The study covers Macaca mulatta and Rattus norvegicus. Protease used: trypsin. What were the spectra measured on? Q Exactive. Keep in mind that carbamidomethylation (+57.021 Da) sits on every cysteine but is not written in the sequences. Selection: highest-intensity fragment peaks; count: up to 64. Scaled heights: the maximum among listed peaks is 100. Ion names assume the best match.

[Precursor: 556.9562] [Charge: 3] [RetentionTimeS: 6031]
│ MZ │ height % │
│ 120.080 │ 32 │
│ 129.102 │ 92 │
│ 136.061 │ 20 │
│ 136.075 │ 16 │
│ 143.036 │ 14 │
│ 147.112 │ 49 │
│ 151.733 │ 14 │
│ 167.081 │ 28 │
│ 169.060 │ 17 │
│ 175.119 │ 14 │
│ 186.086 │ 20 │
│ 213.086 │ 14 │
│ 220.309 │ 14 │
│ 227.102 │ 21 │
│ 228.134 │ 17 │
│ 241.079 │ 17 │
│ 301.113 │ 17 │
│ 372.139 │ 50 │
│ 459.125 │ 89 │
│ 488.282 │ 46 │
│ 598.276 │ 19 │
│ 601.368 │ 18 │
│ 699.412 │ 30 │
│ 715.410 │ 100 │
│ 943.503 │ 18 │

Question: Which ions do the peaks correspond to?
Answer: 147.112 -> y1, 488.282 -> y4, 601.368 -> y5, 715.410 -> y6, 943.503 -> y8, 186.086 -> b2, 301.113 -> b3, 598.276 -> b6, 129.102 -> y1-H2O, 169.060 -> b2-NH3

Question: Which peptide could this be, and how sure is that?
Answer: {"ANDPSLQEVNLNNIK": "99%"}

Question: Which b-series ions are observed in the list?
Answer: b2, b3 and b6.

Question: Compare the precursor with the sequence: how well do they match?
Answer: The calculated value is m/z 556.9566, and the resulting error is -0.7 ppm.